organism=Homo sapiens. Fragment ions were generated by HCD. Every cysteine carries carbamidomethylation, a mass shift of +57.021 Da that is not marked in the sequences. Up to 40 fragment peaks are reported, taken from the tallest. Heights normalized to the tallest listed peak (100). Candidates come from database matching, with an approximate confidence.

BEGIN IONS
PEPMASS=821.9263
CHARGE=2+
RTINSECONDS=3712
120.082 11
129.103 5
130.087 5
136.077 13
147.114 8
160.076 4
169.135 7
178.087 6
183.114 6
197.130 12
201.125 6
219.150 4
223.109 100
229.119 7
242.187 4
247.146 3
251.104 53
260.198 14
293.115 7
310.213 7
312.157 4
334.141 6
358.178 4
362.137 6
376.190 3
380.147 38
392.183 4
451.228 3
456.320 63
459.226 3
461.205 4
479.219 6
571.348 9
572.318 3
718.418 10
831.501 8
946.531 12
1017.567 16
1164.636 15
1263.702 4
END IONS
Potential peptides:
1) SYEVFADLFDPVIK (secure, 99%)
Precursor error: +5.5 ppm | Organism: Homo sapiens | Order not fixed by the main ion series: S1-Y2, P11-V12
Matched peaks:
ion	m/z
a2	223.11
y4	456.32
b2	251.10
b3	380.15
y9	1017.57
y10	1164.64
y2	260.20
imm. Y	136.08
y8	946.53
internal PV	197.13
imm. F	120.08
y6	718.42
y5	571.35
y7	831.50
y1	147.11
internal PVI	310.21
internal PV-CO	169.14
internal EV	229.12
internal YE	293.12
b4	479.22
internal EV-CO	201.13
internal FAD	334.14
b3-H2O	362.14
y1-H2O	129.10
y1-NH3	130.09
b4-H2O	461.21
internal DPV	312.16
internal EVF-H2O	358.18
internal YEV	392.18
y2-H2O	242.19
y11	1263.70
internal VF-CO	219.15
internal VF	247.15
internal FDPV	459.23
internal EVF	376.19